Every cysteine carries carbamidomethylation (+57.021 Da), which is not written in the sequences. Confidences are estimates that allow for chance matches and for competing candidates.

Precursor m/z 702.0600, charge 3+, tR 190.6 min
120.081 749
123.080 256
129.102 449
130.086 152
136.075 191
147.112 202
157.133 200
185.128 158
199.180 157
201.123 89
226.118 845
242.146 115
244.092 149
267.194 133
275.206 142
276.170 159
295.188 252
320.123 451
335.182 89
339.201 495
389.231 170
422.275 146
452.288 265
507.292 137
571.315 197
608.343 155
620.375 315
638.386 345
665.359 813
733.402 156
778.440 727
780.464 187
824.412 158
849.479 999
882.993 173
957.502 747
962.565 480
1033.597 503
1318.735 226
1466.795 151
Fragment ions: [(120.081, "imm. F"), (129.102, "y1-18"), (130.086, "y1-17"), (147.112, "y1"), (157.133, "internal IA-28"), (185.128, "internal IA"), (201.123, "internal LS"), (226.118, "b2"), (244.092, "internal GGE"), (275.206, "y2"), (276.170, "internal FK"), (320.123, "internal FGD"), (339.201, "b3"), (422.275, "y3"), (452.288, "b4"), (608.343, "y5"), (620.375, "b6-18"), (638.386, "b6"), (665.359, "y6"), (733.402, "y14^2+"), (778.440, "y7"), (849.479, "y8"), (882.993, "y17^2+"), (957.502, "b9"), (962.565, "y9"), (1033.597, "y10"), (1318.735, "y13")]
Hits:
1. PQILSVFGDIALAIGGEFKK isolated at M+1 - 90%
Mods: none; Theoretical neutral mass: 2102.1776 Da; Backbone bonds with an ion: 15 of 19; Precursor neutral mass: 2103.158 Da (M+1 peak)

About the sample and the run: The specimen is from Homo sapiens. The sample was digested using trypsin. Acquired with HCD fragmentation.